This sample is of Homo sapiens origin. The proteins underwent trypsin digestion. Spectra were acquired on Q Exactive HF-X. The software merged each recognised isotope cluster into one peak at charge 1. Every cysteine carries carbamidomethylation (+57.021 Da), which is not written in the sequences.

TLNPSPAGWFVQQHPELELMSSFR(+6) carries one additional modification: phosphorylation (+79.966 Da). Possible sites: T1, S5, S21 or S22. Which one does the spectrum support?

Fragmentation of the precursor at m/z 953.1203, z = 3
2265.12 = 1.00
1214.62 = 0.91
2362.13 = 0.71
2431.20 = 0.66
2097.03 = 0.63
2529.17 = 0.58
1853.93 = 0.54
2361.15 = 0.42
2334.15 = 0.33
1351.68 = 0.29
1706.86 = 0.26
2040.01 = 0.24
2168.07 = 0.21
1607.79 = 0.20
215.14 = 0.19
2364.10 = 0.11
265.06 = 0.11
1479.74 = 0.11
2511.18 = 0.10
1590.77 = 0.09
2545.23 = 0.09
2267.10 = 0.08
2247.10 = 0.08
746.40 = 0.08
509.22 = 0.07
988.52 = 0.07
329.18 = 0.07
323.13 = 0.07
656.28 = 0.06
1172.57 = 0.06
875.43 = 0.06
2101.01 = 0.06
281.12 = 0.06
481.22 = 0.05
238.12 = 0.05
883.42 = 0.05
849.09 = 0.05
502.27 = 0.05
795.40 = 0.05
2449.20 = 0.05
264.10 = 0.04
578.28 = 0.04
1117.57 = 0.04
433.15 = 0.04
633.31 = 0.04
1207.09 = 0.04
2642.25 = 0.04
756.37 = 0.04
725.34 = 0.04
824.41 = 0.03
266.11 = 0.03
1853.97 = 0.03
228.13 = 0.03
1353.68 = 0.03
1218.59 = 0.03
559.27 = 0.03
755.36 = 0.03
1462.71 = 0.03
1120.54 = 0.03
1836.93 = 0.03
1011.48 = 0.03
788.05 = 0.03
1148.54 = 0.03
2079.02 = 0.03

Localization to S5 is in line with b2 at 215.14, b3 at 329.18 and y21 at 2529.17; localization to T1 is not. The site that agrees with y10 at 1214.62, y17 at 2097.03 and y19 at 2265.12 is S5 and not S21. The ion evidence from y10 at 1214.62, y17 at 2097.03 and y19 at 2265.12 matches a modified S5 and not a modification on S22. The peptide is TLNPS(ph)PAGWFVQQHPELELMSSFR(+6); the site is S5.

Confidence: 99%
Assigned peaks: b2 at 215.14; int. LN at 228.13; int. PS(ph) at 265.06; b3 at 329.18; int. PS(ph)PA at 433.15; y4 at 502.27; int. PAGWF at 559.27; y5 at 633.31; y6 at 746.40; y13-H2O^2 at 795.40; y7 at 875.43; y8 at 988.52; y9 at 1117.57; y10 at 1214.62; y11 at 1351.68; y12-NH3 at 1462.71; y12 at 1479.74; y13-NH3 at 1590.77; y13 at 1607.79; y14 at 1706.86; y15 at 1853.93; y16 at 2040.01; y17-H2O at 2079.02; y17 at 2097.03; y18 at 2168.07; y19-H2O at 2247.10; y19 at 2265.12; y20-H3PO4 at 2334.15; y21-H3PO4 at 2431.20; y21-H2O at 2511.18; y21 at 2529.17; y22-H3PO4 at 2545.23